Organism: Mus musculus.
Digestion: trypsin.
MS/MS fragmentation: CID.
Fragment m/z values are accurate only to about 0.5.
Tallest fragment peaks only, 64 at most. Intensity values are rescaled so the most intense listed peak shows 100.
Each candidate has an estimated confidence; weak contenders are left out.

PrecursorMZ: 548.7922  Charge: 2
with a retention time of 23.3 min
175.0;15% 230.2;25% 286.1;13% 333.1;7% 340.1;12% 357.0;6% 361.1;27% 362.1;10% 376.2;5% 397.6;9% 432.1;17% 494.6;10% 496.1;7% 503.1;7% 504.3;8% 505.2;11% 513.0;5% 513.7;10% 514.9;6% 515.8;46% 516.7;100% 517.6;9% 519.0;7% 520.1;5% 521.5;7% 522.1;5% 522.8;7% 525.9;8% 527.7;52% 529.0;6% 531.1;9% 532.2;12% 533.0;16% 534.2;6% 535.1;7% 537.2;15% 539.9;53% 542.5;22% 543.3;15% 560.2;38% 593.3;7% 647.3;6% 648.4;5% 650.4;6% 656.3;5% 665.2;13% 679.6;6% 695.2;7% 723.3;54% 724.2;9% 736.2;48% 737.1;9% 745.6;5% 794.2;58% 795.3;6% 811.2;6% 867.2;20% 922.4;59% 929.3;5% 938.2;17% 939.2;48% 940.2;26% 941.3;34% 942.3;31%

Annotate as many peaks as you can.
922.4 (b6); 794.2 (b5); 723.3 (b4); 539.9 (prec-H2O++); 736.2 (y6); 560.2 (b3); 361.1 (b1); 432.1 (b2); 175.0 (y1); 537.2 (y4); 665.2 (y5); 286.1 (y2-NH3); 532.2 (a3); 362.1 (b1 iso1); 737.1 (y6 iso1); 724.2 (b4 iso1); 357.0 (y3-NH3); 795.3 (b5 iso1); 647.3 (y5-H2O)

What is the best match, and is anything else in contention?
[+229.1629]-MAQYAQR - 0.99